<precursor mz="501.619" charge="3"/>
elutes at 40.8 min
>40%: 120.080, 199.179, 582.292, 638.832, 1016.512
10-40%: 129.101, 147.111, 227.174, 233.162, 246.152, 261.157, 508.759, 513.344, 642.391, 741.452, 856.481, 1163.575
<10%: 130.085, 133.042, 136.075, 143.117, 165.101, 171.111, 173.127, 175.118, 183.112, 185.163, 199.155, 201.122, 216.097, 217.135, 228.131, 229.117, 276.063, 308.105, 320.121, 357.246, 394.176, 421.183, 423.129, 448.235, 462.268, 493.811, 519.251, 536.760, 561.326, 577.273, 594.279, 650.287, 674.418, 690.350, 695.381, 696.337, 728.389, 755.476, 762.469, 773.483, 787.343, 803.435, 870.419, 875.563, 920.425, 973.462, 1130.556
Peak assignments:
m/z 147.111: y1+ +K
m/z 357.246: y3+ +PL
m/z 513.344: y4+ +R
m/z 642.391: y5+ +E
m/z 741.452: y6+ +V
m/z 856.481: y7+ +D
m/z 1016.512: y8+ +C[Carbamidomethyl]
m/z 508.759: y8++
m/z 1163.575: y9+ +F
m/z 582.292: y9++
m/z 638.832: y10++ +L
m/z 695.381: y11++ +I
m/z 227.174: b2+ +II
m/z 129.101: y1-H2O+
m/z 130.085: y1-NH3+
m/z 199.179: a2+
m/z 201.122: internal VE-CO
m/z 229.117: internal VE
m/z 233.162: internal LF-CO
m/z 261.157: internal LF
m/z 276.063: internal C[Carbamidomethyl]D
m/z 308.105: internal FC[Carbamidomethyl]
m/z 421.183: internal LFC[Carbamidomethyl]
m/z 423.129: internal FC[Carbamidomethyl]D
m/z 120.080: immonium F
m/z 133.042: immonium C(cam)
Match: IILFC[Carbamidomethyl]DVERPLK
Confidence: secure, 99%
Monoisotopic mass: 1501.8327 Da
Explained intensity: 74%
Bond coverage: 10 of 11
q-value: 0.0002
Neutral mass: 1501.835 Da
Residues the ladder does not order: P10-L11

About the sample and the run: Proteins were cut into peptides with trypsin. MS instrument: Orbitrap Exploris 480 | fragmentation: HCD.